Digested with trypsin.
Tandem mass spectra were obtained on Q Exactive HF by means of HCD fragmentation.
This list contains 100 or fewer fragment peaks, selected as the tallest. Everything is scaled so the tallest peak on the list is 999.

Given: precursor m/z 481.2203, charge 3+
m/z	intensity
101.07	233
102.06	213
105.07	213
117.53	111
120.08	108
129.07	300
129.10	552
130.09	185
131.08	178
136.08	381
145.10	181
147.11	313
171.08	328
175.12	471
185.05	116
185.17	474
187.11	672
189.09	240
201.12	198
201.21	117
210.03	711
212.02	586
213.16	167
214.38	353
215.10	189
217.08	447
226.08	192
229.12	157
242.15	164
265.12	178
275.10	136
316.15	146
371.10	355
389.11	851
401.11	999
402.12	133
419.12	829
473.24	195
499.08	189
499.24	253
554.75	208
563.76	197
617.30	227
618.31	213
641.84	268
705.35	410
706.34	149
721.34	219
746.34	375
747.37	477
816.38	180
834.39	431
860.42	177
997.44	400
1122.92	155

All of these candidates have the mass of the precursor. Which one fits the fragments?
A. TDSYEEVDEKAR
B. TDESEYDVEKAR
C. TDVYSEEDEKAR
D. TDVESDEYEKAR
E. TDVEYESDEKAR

Answer: E (TDVEYESDEKAR). The number of matched b and y ions is 3 for A, 2 for B, 6 for C, 6 for D and 9 for E.

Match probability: 99%
Fragment ions:
| m/z | ion |
|---|---|
| 175.12 | y(1) |
| 618.31 | y(5) |
| 705.35 | y(6) |
| 834.39 | y(7) |
| 997.44 | y(8) |
| 499.24 | y(8)++ |
| 563.76 | y(9)++ |
| 217.08 | b(2) |
| 316.15 | b(3) |
| 816.38 | y(7)-H2O |
| 554.75 | y(9)-H2O++ |
| 189.09 | a(2) |
| 102.06 | imm(E) |
| 136.08 | imm(Y) |